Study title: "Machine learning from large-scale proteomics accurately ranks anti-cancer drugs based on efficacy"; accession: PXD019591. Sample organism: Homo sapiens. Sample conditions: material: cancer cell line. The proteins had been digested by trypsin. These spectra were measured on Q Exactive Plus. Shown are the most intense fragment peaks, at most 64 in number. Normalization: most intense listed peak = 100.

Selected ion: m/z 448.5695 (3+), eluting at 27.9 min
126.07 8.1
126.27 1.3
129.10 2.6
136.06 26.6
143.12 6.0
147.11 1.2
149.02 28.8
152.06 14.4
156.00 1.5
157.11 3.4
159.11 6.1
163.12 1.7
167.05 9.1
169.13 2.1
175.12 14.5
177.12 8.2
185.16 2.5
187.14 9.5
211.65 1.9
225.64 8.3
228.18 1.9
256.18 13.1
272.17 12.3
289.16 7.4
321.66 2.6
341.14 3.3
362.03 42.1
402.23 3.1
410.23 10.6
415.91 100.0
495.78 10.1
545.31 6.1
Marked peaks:
* 175.12 = y1+ +R
* 256.18 = b2+ +RV
* 177.12 = b3++ +P
* 225.64 = b4++ +P
* 157.11 = y1-H2O+
* 495.78 = y9-H3PO4++
* 545.31 = y10-H3PO4++
* 228.18 = a2+
* 415.91 = p-H3PO4+++
Peptide: RVPPPALS[+79.9663]RDR [secure]
Molecular formula: C54H95N20O18P | Theoretical neutral mass: 1342.6871 Da | Mass error: -0.3 ppm | Share of listed intensity explained: 45% | Protein match: Eukaryotic translation initiation factor 3 subunit A (EIF3A, Q14152) | Residues: 1329-1339 | Protein's organism: Homo sapiens